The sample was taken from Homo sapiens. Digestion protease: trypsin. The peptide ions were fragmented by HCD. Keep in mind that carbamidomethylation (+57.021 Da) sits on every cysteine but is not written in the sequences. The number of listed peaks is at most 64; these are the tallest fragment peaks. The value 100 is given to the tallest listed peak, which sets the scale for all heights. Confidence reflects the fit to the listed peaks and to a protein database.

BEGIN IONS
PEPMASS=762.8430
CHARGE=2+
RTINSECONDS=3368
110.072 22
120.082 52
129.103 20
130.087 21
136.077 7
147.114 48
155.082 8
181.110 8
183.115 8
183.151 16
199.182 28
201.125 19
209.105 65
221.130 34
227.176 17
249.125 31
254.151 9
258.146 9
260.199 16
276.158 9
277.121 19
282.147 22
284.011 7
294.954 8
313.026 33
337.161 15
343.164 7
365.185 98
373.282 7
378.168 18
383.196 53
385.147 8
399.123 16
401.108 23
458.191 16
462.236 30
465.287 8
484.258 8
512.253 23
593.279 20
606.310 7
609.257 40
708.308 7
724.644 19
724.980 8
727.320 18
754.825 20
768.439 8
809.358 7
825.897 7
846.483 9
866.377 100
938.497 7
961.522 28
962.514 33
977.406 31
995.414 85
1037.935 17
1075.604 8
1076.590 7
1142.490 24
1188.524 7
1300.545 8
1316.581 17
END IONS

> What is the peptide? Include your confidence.
(-17.03)-QAVTFEGTDMWEK
Estimated confidence: secure

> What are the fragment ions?
ion	m/z
y1 +K	147.114
y2 +E	276.158
y3 +W	462.236
y4 +M	593.279
y5 +D	708.308
y6 +T	809.358
y7 +G	866.377
y8 +E	995.414
y9 +F	1142.490
b3 +(-17.03)-QAV	282.147
b4 +T	383.196
y1-H2O	129.103
y1-NH3	130.087
y2-H2O	258.146
y8-H2O	977.406
b4-H2O	365.185
b5-H2O	512.253
a2	155.082
a3	254.151
internal VT-H2O	183.115
internal VT	201.125
internal TF-CO	221.130
internal TF	249.125
internal FE	277.121
internal TFE	378.168
Imm-F	120.082

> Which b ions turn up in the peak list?
b3 and b4.

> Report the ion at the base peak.
The peak at m/z 866.377 belongs to y7, i.e. the last 7 residues (GTDMWEK), charge 1+.

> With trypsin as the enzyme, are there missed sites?
The peptide contains none.

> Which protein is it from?
Breast cancer anti-estrogen resistance protein 3 (BCAR3, O75815), residues 720 to 732.